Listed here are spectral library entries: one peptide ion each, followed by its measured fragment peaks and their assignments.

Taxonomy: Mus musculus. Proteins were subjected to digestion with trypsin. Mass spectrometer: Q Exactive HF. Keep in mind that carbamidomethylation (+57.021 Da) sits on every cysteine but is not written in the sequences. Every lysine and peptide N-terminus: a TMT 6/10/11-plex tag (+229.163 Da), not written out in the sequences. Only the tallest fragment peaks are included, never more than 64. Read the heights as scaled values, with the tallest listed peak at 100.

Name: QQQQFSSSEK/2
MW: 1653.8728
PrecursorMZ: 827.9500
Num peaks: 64
101.07 3 imm Q
101.12 2
120.08 3 imm F
173.15 8
175.12 2
175.16 3
176.16 9
186.15 7
188.16 9
229.17 4
230.17 100 whole tag
239.11 2
240.10 5
247.20 7
257.12 4 int. QQ
330.23 24 a1
351.13 2
358.23 44 b1
368.16 5
375.25 5
376.28 31 y1
385.18 2 int. QQQ
458.29 11 a2
486.29 26 b2
503.31 8
505.32 9 y2
586.35 11 a3
592.35 12 y3
597.32 2 b3-NH3
614.35 25 b3
631.37 9
679.38 15 y4
714.41 10 a4
742.41 23 b4
748.41 3 y5-H2O
763.40 2
766.42 21 y5
818.94 3 precursor-H2O++
819.43 7 precursor-NH3++
861.48 8 a5
889.47 11 b5
913.48 17 y6
948.51 2 a6
976.51 8 b6
1023.53 2 y7-H2O
1024.52 4 y7-NH3
1035.54 2 a7
1041.54 8 y7
1045.53 2 b7-H2O
1063.54 4 b7
1150.57 3 b8
1152.58 3 y8-NH3
1169.60 5 y8
1251.61 2 a9
1279.62 4 b9
1280.63 6 y9-NH3
1297.65 6 y9
1425.71 2
1479.74 4
1480.73 5
1482.74 3
1483.74 3
1496.75 6
1497.75 13
Probability: 99%

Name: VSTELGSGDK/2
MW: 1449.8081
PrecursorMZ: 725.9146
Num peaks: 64
100.10 1
100.10 1
110.07 3
158.09 1
158.14 1
159.13 1
171.08 2
173.15 5
175.12 3
175.16 2
176.16 5
186.15 5
188.16 7
229.17 3
230.17 100 whole tag
247.20 1
248.18 1
273.21 2
300.12 2 int. STE-H2O
301.24 23 a1
313.24 1
318.13 1 int. STE
329.24 21 b1
358.23 3
375.27 1
376.28 41 y1
388.28 3 a2
416.27 11 b2
473.29 3 y2-H2O
489.32 4 a3
489.36 1
491.30 3 y2
499.31 3 b3-H2O
517.32 7 b3
535.25 1
548.33 6 y3
602.33 2
618.37 9 a4
628.35 4 b4-H2O
635.36 6 y4
645.36 1
646.36 26 b4
692.38 14 y5
694.42 5
731.45 2 a5
759.45 7 b5
805.46 10 y6
816.47 5 b6
875.51 2 a7
903.50 3 b7
916.50 2 y7-H2O
934.51 4 y7
960.52 2 b8
1035.55 3 y8
1075.55 7 b9
1093.56 3
1104.57 1 y9-H2O
1122.59 10 y9
1221.66 3
1275.67 2
1278.68 1
1292.70 4
1293.69 10
1295.70 6
Probability: 99%

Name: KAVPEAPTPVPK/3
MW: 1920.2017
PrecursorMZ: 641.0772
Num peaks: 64
101.07 2
104.05 2
110.07 8
120.08 2
136.08 2
141.10 3 int. AP-CO
169.10 4 int. AP
169.13 16 int. VP-CO
171.11 7 int. AV
173.15 3
175.12 4
176.16 2
181.10 5 int. PT-H2O
188.16 2
197.13 5 int. VP
199.11 7 int. PT
209.09 2 int. PE-H2O
227.10 5 int. PE
230.17 38 whole tag
237.17 3 y2++
248.18 8
273.21 2
278.15 2
280.22 4
294.22 6 b1++
298.14 5 int. PEA
301.21 3
315.74 13
316.20 2
317.07 5
318.21 2
329.74 18 b2++
365.27 20
376.28 18 y1
379.27 27 b3++
400.28 5
457.30 2
472.33 2
473.33 100 y2
478.32 12
483.31 2 b5-H2O++
491.82 2
492.32 25 b5++
501.32 7
513.84 4
527.84 10 b6++
559.44 2 a1
572.40 5 y3
587.43 13 b1
600.40 5
617.89 2 b8-H2O++
630.47 4 a2
658.47 16 b2
669.45 13 y4
683.43 2
701.44 2
729.54 9 a3
757.54 16 b3
770.50 2 y5
867.55 3 y6
955.63 4 a5
983.63 9 b5
1026.67 3 a6
1054.67 4 b6
Probability: 99%

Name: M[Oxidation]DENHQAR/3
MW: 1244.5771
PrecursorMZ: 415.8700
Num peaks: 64
101.07 6 imm Q
102.06 7 imm E
110.07 100 imm H
112.09 7 imm R-NH3
115.09 3
116.07 5
147.11 4
155.09 6
158.09 14 y1-NH3
175.12 27 y1
190.06 5
207.09 3
213.87 4
217.07 3
218.06 4
229.13 5 y2-NH3
230.17 12 whole tag
235.08 3
238.62 7
240.13 4
246.16 25 y2
249.10 4
252.11 2 int. NH
256.14 14 y4++
266.12 10 int. HQ
271.15 3
285.21 2
287.13 5
288.67 19
296.14 12
304.65 4 y5-NH3++
305.14 3
313.21 7
317.18 4
323.15 4
331.18 7
331.65 7
339.18 6
340.17 9
356.20 7 y3-H2O
356.25 3
357.19 12 y3-NH3
360.17 5
369.17 4 y6-NH3++
369.91 4
374.22 34 y3
382.18 10
384.20 3
388.86 3
394.22 3
395.69 3
404.69 5
428.23 40 b2-CH4SO
492.23 4 b2
511.27 12 y4
529.28 9
557.28 13 b3-CH4SO
574.31 6
608.29 2 y5-NH3
625.32 4 y5
626.30 2
643.33 7
671.32 16 b4-CH4SO
672.32 5
Probability: 99%